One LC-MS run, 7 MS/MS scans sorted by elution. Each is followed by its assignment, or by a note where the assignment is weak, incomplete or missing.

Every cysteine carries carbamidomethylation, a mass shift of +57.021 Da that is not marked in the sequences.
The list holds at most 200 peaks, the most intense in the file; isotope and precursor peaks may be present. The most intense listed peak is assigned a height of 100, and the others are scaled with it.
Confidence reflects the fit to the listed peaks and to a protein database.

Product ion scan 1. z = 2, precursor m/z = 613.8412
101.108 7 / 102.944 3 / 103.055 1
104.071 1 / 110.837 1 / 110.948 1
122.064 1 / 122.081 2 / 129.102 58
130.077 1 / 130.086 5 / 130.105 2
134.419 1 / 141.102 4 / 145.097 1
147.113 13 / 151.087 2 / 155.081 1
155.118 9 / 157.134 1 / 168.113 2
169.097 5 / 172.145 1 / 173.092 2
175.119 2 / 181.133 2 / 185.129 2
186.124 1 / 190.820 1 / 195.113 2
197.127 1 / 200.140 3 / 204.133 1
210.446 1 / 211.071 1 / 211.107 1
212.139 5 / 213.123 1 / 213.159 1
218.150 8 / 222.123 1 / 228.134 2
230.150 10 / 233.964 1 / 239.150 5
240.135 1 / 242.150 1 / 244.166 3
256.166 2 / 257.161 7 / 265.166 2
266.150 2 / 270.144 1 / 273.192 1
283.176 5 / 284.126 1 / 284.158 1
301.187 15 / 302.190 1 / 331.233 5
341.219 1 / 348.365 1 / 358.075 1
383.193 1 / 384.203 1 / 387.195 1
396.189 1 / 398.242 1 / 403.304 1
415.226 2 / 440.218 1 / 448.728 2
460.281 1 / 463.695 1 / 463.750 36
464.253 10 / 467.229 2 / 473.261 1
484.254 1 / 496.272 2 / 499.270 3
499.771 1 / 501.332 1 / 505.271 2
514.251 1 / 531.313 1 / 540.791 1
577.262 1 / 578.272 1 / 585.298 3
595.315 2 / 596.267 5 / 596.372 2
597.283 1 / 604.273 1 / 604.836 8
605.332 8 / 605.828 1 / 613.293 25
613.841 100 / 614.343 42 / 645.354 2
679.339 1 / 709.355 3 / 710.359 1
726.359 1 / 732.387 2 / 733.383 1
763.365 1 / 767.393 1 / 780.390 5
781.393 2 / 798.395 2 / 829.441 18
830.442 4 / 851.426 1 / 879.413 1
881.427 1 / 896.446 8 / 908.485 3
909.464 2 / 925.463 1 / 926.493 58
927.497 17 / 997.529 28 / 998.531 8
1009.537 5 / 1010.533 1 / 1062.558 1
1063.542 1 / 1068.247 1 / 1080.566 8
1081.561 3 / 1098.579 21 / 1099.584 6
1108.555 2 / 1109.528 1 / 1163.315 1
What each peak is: 147.11 -> y1 | 218.15 -> y2 | 331.23 -> y3 | 460.28 -> y4 | 531.31 -> y5 | 645.35 -> y6 | 732.39 -> y7 | 829.44 -> y8 | 415.23 -> y8^2+ | 926.49 -> y9 | 463.75 -> y9^2+ | 997.53 -> y10 | 499.27 -> y10^2+ | 1098.58 -> y11 | 230.15 -> b2 | 301.19 -> b3 | 398.24 -> b4 | 384.20 -> b8^2+ | 896.45 -> b9 | 448.73 -> b9^2+ | 1009.54 -> b10 | 505.27 -> b10^2+ | 1080.57 -> b11 | 540.79 -> b11^2+ | 129.10 -> y1-H2O | 130.09 -> y1-NH3 | 200.14 -> y2-H2O | 908.49 -> y9-H2O | 909.46 -> y9-NH3 | 212.14 -> b2-H2O | 213.12 -> b2-NH3 | 283.18 -> b3-H2O | 284.16 -> b3-NH3 | 679.34 -> b7-NH3 | 879.41 -> b9-NH3 | 440.22 -> b9-NH3^2+ | 1062.56 -> b11-H2O | 1063.54 -> b11-NH3 | 101.11 -> a1 | 273.19 -> a3 | 604.84 -> parent-H2O^2+ | 613.84 -> parent^2+ | 141.10 -> int AP-CO | 145.10 -> int TA-CO | 155.08 -> int TA-H2O | 157.13 -> int LA-CO | 169.10 -> int AP | 173.09 -> int TA | 185.13 -> int LA | 195.11 -> int PP | 266.15 -> int APP | 270.14 -> int TAP | 396.19 -> int PPSN | 596.27 -> int PPSNAE | 130.11 -> y1-H2O isotope | 302.19 -> b3 isotope | 464.25 -> y9^2+ isotope | 499.77 -> y10^2+ isotope | 605.33 -> parent-H2O^2+ isotope | 605.83 -> parent-H2O^2+ 2nd isotope | 614.34 -> parent^2+ isotope | 830.44 -> y8 isotope | 927.50 -> y9 isotope | 998.53 -> y10 isotope | 1010.53 -> b10 isotope | 1081.56 -> b11 isotope | 1099.58 -> y11 isotope
Plausible peptides: {"KTAPPSNAELAK": "99%"}
Bonds covered: 11 of 11
Taxon: Marchantia polymorpha

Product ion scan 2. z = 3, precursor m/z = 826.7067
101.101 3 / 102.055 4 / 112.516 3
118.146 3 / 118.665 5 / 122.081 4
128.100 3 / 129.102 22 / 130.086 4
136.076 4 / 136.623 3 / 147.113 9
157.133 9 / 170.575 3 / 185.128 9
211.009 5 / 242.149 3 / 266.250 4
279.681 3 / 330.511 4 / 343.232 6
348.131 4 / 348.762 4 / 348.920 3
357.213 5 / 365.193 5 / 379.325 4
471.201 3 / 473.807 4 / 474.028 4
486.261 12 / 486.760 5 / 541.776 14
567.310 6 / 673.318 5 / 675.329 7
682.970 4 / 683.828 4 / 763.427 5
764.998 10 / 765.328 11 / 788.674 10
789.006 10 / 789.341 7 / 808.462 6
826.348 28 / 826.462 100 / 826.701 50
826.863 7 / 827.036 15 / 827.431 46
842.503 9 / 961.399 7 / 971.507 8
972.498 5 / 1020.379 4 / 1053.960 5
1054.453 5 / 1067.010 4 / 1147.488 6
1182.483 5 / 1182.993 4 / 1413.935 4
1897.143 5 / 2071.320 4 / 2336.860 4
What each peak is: 147.11 -> y1 | 675.33 -> y6 | 971.51 -> y9 | 486.26 -> y9^2+ | 961.40 -> y17^2+ | 1053.96 -> y19^2+ | 765.00 -> y21^3+ | 788.67 -> y22^3+ | 185.13 -> b2 | 242.15 -> b3 | 129.10 -> y1-H2O | 130.09 -> y1-NH3 | 541.78 -> y10-H2O^2+ | 157.13 -> a2 | 102.06 -> Imm-E | 486.76 -> y9^2+ isotope | 765.33 -> y21^3+ isotope | 789.01 -> y22^3+ isotope | 789.34 -> y22^3+ 2nd isotope | 1054.45 -> y19^2+ isotope
Plausible peptides: {"IAGEGKTDDMDEDEPAKLENGDK as its M+1 isotope": "90%"}
Bonds covered: 8 of 22
Taxon: Marchantia polymorpha

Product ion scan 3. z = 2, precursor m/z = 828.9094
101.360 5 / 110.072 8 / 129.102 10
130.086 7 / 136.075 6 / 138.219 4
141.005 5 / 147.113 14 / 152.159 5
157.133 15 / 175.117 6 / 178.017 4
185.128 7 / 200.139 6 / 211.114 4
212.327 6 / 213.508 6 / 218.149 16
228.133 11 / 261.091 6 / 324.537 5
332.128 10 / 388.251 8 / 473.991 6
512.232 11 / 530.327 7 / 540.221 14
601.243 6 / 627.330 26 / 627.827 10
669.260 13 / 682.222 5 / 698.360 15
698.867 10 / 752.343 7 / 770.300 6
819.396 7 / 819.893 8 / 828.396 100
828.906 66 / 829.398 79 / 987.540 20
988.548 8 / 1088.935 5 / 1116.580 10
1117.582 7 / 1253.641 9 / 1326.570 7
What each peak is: 147.11 -> y1 | 218.15 -> y2 | 388.25 -> y4 | 530.33 -> y6 | 987.54 -> y10 | 1116.58 -> y11 | 1253.64 -> y12 | 627.33 -> y12^2+ | 698.36 -> y14^2+ | 261.09 -> b2 | 332.13 -> b3 | 540.22 -> b5 | 669.26 -> b6 | 770.30 -> b7 | 129.10 -> y1-H2O | 130.09 -> y1-NH3 | 200.14 -> y2-H2O | 819.40 -> parent-H2O^2+ | 157.13 -> int LA-CO | 185.13 -> int LA | 110.07 -> Imm-H | 627.83 -> y12^2+ isotope | 698.87 -> y14^2+ isotope | 819.89 -> parent-H2O^2+ isotope | 988.55 -> y10 isotope | 1117.58 -> y11 isotope
Plausible peptides: {"MEAAHETLQDAAGLAK as its M+1 isotope": "99%"}
Bonds covered: 10 of 15

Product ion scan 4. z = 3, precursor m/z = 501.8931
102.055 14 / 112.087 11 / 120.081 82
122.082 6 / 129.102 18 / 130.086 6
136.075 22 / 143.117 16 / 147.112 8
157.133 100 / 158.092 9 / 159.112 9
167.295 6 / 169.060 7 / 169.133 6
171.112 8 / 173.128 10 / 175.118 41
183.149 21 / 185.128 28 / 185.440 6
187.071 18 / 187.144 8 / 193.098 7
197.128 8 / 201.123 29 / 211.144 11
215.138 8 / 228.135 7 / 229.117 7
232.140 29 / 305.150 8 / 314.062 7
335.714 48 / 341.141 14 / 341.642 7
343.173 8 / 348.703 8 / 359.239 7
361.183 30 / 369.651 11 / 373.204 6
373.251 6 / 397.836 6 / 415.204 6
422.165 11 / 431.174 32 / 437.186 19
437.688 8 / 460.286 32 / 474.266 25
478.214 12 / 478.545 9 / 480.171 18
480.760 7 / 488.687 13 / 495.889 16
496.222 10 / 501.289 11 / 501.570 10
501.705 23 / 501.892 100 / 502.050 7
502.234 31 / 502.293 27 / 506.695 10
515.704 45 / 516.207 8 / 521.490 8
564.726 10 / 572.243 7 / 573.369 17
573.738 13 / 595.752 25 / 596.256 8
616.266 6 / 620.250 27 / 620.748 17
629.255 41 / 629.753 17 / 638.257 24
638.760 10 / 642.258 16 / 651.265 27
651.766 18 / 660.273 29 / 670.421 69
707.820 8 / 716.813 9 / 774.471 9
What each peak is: 175.12 -> y1 | 232.14 -> y2 | 361.18 -> y3 | 474.27 -> y4 | 488.69 -> y8^2+ | 595.75 -> y10^2+ | 660.27 -> y11^2+ | 716.81 -> y12^2+ | 478.21 -> y12^3+ | 185.13 -> b2 | 158.09 -> y1-NH3 | 343.17 -> y3-H2O | 480.17 -> y8-NH3^2+ | 651.27 -> y11-H2O^2+ | 157.13 -> a2 | 495.89 -> parent-H2O^3+ | 501.89 -> parent^3+ | 102.06 -> Imm-E | 112.09 -> Imm-R-NH3 | 136.08 -> Imm-Y | 478.55 -> y12^3+ isotope | 496.22 -> parent-H2O^3+ isotope | 596.26 -> y10^2+ isotope | 651.77 -> y11-H2O^2+ isotope
Plausible peptides: {"AIETLDGYELEGR with a calcium ion in place of two protons (+37.947 Da) (unlocalised)": "90%"}
Taxon: Marchantia polymorpha

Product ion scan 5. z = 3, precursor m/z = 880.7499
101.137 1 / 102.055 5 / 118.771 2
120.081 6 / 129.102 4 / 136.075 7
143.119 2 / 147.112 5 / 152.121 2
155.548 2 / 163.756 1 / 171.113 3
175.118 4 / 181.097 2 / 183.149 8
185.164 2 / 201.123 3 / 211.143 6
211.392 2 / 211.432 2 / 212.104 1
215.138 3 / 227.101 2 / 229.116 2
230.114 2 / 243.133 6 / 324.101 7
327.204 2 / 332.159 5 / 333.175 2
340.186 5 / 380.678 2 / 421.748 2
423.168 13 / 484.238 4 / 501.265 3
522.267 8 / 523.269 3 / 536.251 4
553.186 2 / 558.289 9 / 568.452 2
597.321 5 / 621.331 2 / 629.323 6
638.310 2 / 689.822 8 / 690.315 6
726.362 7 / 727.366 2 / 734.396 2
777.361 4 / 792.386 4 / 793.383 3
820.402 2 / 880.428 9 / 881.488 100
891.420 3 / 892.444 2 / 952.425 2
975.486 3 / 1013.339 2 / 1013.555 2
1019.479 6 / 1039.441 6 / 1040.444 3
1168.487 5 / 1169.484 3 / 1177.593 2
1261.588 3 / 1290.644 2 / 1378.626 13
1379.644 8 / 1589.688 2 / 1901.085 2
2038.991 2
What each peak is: 147.11 -> y1 | 333.18 -> y3 | 501.27 -> y5 | 558.29 -> y6 | 629.32 -> y7 | 792.39 -> y8 | 952.43 -> y9 | 1039.44 -> y10 | 1168.49 -> y11 | 1378.63 -> y13 | 689.82 -> y13^2+ | 324.10 -> b2 | 423.17 -> b3 | 536.25 -> b4 | 777.36 -> b7 | 1019.48 -> b9 | 129.10 -> y1-H2O | 484.24 -> y5-NH3 | 143.12 -> int GL-CO | 171.11 -> int GL | 183.15 -> int IP-CO | 211.14 -> int IP | 215.14 -> int LE-CO | 227.10 -> int EP | 243.13 -> int LE | 340.19 -> int LEP | 597.32 -> int PSGLEL | 102.06 -> Imm-E | 136.08 -> Imm-Y | 793.38 -> y8 isotope | 1040.44 -> y10 isotope | 1169.48 -> y11 isotope
Plausible peptides: {"YCVIPSGLELEPIESCYAGPAGEK as its M+1 isotope": "99%"}
Bonds covered: 15 of 23
Taxon: Marchantia polymorpha

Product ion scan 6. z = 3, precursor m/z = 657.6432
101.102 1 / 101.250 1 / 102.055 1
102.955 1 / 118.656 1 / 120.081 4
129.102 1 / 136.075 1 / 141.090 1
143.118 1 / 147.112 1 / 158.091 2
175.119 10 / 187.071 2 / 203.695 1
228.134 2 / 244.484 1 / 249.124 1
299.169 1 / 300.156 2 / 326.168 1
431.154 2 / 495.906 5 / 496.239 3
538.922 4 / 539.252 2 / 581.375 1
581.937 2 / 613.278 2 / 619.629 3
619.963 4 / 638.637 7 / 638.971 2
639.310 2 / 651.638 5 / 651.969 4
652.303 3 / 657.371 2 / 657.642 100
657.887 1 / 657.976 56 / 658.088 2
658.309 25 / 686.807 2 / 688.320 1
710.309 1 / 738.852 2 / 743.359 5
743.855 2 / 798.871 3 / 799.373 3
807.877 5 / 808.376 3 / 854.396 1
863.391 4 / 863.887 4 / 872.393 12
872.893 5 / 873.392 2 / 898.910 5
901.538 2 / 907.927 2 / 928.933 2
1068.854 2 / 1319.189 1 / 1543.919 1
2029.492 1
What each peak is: 175.12 -> y1 | 613.28 -> y10^2+ | 686.81 -> y11^2+ | 743.36 -> y12^2+ | 807.88 -> y13^2+ | 872.39 -> y14^2+ | 581.94 -> y14^3+ | 928.93 -> y15^2+ | 619.63 -> y15^3+ | 638.64 -> y16^3+ | 228.13 -> b3 | 158.09 -> y1-NH3 | 798.87 -> y13-H2O^2+ | 863.39 -> y14-H2O^2+ | 651.64 -> parent-H2O^3+ | 657.64 -> parent^3+ | 300.16 -> int GIE | 102.06 -> Imm-E | 120.08 -> Imm-F | 136.08 -> Imm-Y | 619.96 -> y15^3+ isotope | 638.97 -> y16^3+ isotope | 639.31 -> y16^3+ 2nd isotope | 651.97 -> parent-H2O^3+ isotope | 652.30 -> parent-H2O^3+ 2nd isotope | 657.98 -> parent^3+ isotope | 658.31 -> parent^3+ 2nd isotope | 743.86 -> y12^2+ isotope | 799.37 -> y13-H2O^2+ isotope | 808.38 -> y13^2+ isotope | 863.89 -> y14-H2O^2+ isotope | 872.89 -> y14^2+ isotope | 873.39 -> y14^2+ 2nd isotope
Plausible peptides: {"GGIEEIFPLGPLNEYER + a calcium ion in place of two protons (+37.947 Da) (site open)": "40%", "something else": "60%"}

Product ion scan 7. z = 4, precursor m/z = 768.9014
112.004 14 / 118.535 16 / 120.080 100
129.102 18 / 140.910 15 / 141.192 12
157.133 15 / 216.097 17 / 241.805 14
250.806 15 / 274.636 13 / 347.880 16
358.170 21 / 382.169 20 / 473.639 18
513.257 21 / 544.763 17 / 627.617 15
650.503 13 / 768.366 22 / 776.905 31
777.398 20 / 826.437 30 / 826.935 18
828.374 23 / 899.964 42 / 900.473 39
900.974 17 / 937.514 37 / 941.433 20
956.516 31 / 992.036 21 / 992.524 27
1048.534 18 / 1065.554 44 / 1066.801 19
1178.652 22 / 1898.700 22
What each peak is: 776.91 -> y13^2+ | 826.44 -> y14^2+ | 899.96 -> y15^2+ | 956.52 -> y16^2+ | 992.04 -> y17^2+ | 1065.55 -> y18^2+ | 513.26 -> b5 | 828.37 -> b8 | 941.43 -> b9 | 129.10 -> y1-H2O | 382.17 -> b4-H2O | 120.08 -> Imm-F | 826.94 -> y14^2+ isotope | 900.47 -> y15^2+ isotope | 900.97 -> y15^2+ 2nd isotope
Plausible peptides: {"EAQAIADELFALFVSEEVDKVELLYTK as its M+2 isotope": "90%"}
Bonds covered: 8 of 26

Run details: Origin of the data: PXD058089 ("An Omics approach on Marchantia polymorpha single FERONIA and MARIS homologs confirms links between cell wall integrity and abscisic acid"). Sample organism: Marchantia polymorpha. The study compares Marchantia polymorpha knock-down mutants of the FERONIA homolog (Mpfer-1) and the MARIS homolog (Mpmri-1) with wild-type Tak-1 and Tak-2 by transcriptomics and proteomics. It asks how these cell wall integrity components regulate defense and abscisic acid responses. Experimental condition: run type: fraction series; material: thallus with rhizoids; pooled conditions: Tak-1, Tak-2, Mpfer-1, Mpmri-1; extract: strong cation exchange fractionation; fraction: SCX fraction 6. The peptides result from digestion with trypsin. Instrument = Q Exactive Plus; fragmentation = HCD.